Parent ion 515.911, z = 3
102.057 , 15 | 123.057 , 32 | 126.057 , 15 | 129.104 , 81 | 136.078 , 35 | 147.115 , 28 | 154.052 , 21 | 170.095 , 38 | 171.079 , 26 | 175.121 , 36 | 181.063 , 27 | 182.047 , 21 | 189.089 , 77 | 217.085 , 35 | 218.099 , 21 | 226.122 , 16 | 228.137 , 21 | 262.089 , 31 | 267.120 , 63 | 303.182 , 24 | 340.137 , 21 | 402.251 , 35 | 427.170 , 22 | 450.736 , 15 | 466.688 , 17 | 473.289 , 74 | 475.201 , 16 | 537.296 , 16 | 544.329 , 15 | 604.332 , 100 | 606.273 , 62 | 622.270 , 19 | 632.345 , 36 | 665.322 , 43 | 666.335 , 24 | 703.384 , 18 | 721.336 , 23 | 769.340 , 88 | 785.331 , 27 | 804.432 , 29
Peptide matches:
* SEN[Deamidated]KEYQEMMKK	55%
* SENKEYQ[Deamidated]EMMKK	10%
Fragment ions under the best match: y1 (147.115); y4 (537.296); y5 (666.335); y10++ (665.322); b2 (217.085); y1-H2O (129.104); y11-NH3++ (721.336); a2 (189.089); imm. E (102.057); imm. Y (136.078)

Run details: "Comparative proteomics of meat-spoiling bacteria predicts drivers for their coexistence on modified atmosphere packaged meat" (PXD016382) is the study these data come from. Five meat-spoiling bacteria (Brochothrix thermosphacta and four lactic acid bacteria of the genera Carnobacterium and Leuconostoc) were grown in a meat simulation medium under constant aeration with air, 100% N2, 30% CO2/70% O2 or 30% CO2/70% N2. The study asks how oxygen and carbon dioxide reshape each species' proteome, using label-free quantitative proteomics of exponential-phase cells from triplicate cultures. Conditions of this sample: material: bacterial cells; medium: meat simulation medium; time: exponential growth phase. Proteins were proteolysed with trypsin. Instrument and fragmentation method: Q Exactive HF-X, HCD.